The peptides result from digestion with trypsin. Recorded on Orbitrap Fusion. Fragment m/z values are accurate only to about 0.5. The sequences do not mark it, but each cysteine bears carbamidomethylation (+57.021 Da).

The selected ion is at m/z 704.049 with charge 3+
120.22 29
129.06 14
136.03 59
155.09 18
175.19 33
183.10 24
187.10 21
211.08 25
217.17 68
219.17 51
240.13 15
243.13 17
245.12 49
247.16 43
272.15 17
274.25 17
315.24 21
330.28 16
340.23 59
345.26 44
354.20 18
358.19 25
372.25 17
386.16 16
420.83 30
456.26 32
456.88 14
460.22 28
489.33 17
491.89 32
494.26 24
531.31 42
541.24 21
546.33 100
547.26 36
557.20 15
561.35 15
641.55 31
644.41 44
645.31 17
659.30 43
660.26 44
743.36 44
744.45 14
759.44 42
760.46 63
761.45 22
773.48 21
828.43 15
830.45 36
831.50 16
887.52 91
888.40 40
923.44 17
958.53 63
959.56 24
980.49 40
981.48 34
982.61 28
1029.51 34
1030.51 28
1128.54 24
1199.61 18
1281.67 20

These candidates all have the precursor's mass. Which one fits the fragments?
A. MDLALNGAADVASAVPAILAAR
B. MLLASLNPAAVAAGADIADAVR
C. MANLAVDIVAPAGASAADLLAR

Final answer: B, MLLASLNPAAVAAGADIADAVR. Matches among the b and y ions: 3 for A, 17 for B and 5 for C.

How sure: 0.99
Peak annotations:
- 175.19: y1
- 217.17: a2
- 245.12: b2
- 274.25: y2
- 315.24: b6²⁺
- 330.28: a3
- 340.23: b3-H2O
- 345.26: y3
- 358.19: b3
- 372.25: b7²⁺
- 420.83: b8²⁺
- 460.22: y4
- 531.31: y5
- 541.24: b11²⁺
- 644.41: y6
- 645.31: y6 13C
- 743.36: b7
- 744.45: b7 13C
- 759.44: y7
- 830.45: y8
- 831.50: y8 13C
- 887.52: y9
- 888.40: y9 13C
- 958.53: y10
- 959.56: y10 13C
- 1029.51: y11
- 1030.51: y11 13C
- 1128.54: y12
- 1199.61: y13